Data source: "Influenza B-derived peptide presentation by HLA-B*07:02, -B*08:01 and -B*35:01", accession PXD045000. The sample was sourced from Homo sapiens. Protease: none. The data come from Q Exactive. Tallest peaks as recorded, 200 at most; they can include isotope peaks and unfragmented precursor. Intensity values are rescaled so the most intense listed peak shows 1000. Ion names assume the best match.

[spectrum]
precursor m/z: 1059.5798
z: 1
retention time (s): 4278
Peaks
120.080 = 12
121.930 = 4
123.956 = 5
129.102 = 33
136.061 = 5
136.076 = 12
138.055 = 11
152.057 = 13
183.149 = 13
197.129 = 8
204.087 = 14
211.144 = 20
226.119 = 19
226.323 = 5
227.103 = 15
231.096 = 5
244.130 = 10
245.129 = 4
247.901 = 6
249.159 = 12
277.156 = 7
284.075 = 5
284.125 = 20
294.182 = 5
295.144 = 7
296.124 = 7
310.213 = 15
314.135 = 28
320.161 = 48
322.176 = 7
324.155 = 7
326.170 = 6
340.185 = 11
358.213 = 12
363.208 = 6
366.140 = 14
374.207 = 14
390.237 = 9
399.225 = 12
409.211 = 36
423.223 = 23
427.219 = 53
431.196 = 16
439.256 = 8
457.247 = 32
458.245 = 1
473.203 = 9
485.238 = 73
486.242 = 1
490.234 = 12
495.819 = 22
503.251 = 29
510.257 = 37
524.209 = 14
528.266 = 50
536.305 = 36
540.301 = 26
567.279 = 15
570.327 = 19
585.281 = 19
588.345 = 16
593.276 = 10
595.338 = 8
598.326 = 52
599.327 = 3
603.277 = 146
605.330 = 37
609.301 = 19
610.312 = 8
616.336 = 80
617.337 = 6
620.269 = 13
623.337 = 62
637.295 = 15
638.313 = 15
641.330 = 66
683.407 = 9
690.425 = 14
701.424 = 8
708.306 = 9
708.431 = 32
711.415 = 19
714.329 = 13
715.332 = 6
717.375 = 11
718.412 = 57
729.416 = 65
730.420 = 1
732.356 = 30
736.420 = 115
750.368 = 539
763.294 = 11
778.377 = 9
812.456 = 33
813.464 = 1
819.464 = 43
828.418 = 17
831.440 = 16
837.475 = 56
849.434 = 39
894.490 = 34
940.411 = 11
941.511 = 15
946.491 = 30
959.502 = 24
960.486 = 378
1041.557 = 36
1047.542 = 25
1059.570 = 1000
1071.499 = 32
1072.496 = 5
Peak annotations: prec = 1059.570, y(7) = 750.368, b(7) = 736.420, b(6) = 623.337, b(7)-H2O = 718.412, b(8) = 837.475, int. PESI = 427.219, int. PESIT = 528.266, b(8)-H2O = 819.464, y(8) = 849.434, int. PVPES = 510.257, b(6)-H2O = 605.330, prec-H2O = 1041.557, b(5) = 536.305, b(9) = 894.490, a(7) = 708.431, y(7)-H2O = 732.356, y(9) = 946.491, int. PES = 314.135, int. PVPE = 423.223, b(2) = 211.144, b(3) = 310.213, a(2) = 183.149, immonium F = 120.080, y(3) = 324.155, int. PES-H2O = 296.124, int. VPE = 326.170, int. PVP = 294.182
Sequence: LPVPESITGF
ID confidence: secure
Other possibilities: none found
Modifications: none
Molecular formula: C50H78N10O15
Monoisotopic mass: 1058.5648 Da
Precursor mass error: +7.3 ppm
Explained intensity: 56%
Source protein: CDGSH iron-sulfur domain-containing protein 2 (CISD2, Q8N5K1)
Protein positions: 21-30
Taxon: Homo sapiens
Residues the ladder does not order: P4-E5